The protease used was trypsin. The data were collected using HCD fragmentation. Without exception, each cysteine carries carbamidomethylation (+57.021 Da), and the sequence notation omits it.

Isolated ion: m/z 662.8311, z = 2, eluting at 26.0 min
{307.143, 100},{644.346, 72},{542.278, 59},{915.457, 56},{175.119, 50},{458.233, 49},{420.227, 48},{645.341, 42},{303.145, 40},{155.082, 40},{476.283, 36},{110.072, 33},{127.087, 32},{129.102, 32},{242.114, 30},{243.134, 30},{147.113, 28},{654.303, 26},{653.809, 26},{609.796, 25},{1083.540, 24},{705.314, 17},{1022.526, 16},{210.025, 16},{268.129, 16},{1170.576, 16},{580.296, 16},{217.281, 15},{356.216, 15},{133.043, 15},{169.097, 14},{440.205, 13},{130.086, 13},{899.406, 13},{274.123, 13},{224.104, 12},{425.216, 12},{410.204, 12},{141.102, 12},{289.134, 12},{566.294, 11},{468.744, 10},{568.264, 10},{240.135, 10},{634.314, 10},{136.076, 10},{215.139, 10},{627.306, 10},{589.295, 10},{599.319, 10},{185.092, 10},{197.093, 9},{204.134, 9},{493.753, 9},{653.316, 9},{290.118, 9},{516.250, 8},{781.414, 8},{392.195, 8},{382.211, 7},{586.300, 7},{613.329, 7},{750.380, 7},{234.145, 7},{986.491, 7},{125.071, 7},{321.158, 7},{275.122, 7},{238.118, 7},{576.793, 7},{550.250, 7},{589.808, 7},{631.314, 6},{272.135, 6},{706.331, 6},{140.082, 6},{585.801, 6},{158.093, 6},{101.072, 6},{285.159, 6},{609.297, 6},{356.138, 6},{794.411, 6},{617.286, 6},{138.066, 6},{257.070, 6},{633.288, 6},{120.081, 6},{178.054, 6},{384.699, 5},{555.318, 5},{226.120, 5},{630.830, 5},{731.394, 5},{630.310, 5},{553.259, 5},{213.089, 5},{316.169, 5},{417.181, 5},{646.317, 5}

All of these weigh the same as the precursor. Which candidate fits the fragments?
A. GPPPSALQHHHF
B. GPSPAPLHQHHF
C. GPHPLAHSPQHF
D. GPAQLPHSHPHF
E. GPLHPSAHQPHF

Candidate B. Counting the matched b and y ions gives 9 for A, 18 for B, 8 for C, 8 for D and 7 for E.

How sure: 0.99
Fragment matches: Q immonium = 101.072, H immonium = 110.072, F immonium = 120.081, a2 = 127.087, b2 = 155.082, b3-H2O = 224.104, b3 = 242.114, y2 = 303.145, b4-H2O = 321.158, a5 = 382.211, b5-H2O = 392.195, b5 = 410.204, y3 = 440.205, y7++ = 458.233, y8++ = 493.753, y9++ = 542.278, y4-H2O = 550.250, y4 = 568.264, y10-H2O++ = 576.793, b11++ = 580.296, y10++ = 585.801, y10++ iso1 = 586.300, y11++ = 634.314, y5 = 705.314, internal PLHQHH = 750.380, y7 = 915.457, y8 = 986.491, b10 = 1022.526, y9 = 1083.540, y10 = 1170.576